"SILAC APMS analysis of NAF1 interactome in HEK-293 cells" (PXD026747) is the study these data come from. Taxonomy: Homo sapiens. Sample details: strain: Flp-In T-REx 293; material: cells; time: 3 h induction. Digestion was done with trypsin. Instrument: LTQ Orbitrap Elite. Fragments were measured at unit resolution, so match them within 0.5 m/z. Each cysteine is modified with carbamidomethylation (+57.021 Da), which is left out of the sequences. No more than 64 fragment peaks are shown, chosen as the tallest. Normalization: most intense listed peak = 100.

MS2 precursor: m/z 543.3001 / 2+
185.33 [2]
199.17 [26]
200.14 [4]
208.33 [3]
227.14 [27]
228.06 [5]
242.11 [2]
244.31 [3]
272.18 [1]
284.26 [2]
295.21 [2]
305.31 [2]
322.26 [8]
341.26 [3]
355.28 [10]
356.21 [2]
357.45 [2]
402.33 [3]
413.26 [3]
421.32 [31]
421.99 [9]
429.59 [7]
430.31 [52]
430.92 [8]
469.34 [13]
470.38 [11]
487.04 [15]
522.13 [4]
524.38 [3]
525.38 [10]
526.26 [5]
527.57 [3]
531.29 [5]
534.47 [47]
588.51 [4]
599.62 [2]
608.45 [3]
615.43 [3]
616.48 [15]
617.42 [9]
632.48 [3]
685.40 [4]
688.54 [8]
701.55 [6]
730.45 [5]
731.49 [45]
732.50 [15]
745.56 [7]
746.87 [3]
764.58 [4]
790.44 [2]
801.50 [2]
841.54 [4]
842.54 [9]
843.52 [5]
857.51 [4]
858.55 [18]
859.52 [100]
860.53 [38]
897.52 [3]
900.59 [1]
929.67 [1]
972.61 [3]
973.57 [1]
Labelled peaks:
208.33 → y2
322.26 → y3
469.34 → y4
616.48 → y5
731.49 → y6
859.52 → y7
430.31 → y7^2
972.61 → y8
487.04 → y8^2
227.14 → b2
355.28 → b3
470.38 → b4
617.42 → b5
764.58 → b6
841.54 → y7-H2O
842.54 → y7-NH3
421.32 → y7-H2O^2
199.17 → a2
534.47 → precursor-H2O^2
356.21 → b3 iso1
732.50 → y6 iso1
843.52 → y7-NH3 iso1
860.53 → y7 iso1
973.57 → y8 iso1
Peptide call: LLQDFFNGK[Label:2H(4)]
P(correct): 99%
Modified residues: a SILAC label on K9
Molecular formula: C51H72[2H]4N12O14
Calculated monoisotopic mass: 1084.5855 Da
Precursor error: +0.1 ppm
Bond coverage: 7 of 8
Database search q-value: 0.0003
Neutral mass: 1084.586 Da